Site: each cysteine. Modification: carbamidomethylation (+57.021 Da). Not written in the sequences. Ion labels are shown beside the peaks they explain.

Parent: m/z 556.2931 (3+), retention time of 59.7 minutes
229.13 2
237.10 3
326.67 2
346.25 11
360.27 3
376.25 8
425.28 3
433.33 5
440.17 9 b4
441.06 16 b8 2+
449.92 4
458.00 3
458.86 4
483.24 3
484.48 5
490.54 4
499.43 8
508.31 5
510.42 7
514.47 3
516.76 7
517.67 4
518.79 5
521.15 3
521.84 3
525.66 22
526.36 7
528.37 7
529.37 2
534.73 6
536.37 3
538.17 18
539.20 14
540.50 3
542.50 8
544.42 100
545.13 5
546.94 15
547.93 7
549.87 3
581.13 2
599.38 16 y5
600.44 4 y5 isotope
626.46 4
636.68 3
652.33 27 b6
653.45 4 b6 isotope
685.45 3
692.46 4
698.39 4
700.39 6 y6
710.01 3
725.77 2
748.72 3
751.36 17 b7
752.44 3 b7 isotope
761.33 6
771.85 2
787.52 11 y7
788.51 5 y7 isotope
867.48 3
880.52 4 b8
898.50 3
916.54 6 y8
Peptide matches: {"[Delta:H(2)C(2)]-QGVEIVVESTGFFTK": 0.90}
PTMs: an acetaldehyde adduct on the N-terminus | Calculated mass: 1665.8614 Da | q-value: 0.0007 | Protein match: Glyceraldehyde-3-phosphate dehydrogenase 1 (gapA, P09124) | Protein's organism: Bacillus subtilis

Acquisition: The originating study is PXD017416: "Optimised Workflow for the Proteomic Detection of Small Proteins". The biological source of the sample is Bacillus subtilis subsp. subtilis str. 168. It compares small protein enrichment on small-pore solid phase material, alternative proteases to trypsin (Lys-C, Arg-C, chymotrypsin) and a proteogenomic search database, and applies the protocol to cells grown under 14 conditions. Recorded for this sample: strain: 168 trp+; material: cells (intracellular proteins); extract: Lys-C digest; method: LTQ Orbitrap Elite, CID. The enzyme used for digestion was trypsin. MS2 fragmentation method: CID. Fragment m/z values are accurate only to about 0.5.